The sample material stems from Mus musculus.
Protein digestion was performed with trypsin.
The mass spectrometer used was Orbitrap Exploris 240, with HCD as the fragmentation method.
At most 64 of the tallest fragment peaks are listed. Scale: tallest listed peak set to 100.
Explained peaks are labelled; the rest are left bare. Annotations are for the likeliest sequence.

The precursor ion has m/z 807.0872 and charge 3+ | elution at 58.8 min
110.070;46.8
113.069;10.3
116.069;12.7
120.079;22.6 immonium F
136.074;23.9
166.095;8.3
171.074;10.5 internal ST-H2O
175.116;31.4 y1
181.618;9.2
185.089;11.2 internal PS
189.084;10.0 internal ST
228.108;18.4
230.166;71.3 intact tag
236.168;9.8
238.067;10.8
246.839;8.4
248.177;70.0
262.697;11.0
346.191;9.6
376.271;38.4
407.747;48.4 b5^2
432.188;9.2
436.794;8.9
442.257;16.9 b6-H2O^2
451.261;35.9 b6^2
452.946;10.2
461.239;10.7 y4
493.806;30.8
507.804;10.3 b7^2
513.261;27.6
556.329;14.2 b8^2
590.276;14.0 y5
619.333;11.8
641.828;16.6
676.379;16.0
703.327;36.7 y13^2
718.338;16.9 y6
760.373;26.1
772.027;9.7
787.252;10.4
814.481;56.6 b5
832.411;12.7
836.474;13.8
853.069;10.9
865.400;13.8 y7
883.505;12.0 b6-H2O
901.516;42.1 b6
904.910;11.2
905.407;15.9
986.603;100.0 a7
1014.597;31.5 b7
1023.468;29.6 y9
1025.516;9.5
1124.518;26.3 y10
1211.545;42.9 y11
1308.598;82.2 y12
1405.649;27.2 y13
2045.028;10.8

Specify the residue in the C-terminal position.
That is arginine (R).

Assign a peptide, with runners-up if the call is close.
(tmt)-RLLSDSLPPSTGTFQEAQSR
Probability: 99%

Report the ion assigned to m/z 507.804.
The signal at m/z 507.804 is annotated b7^2: the first 7 residues (RLLSDSL), charge 2+.

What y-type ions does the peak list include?
y1, y4, y5, y6, y7, y9, y10, y11, y12 and y13.

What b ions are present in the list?
b5, b6, b7 and b8.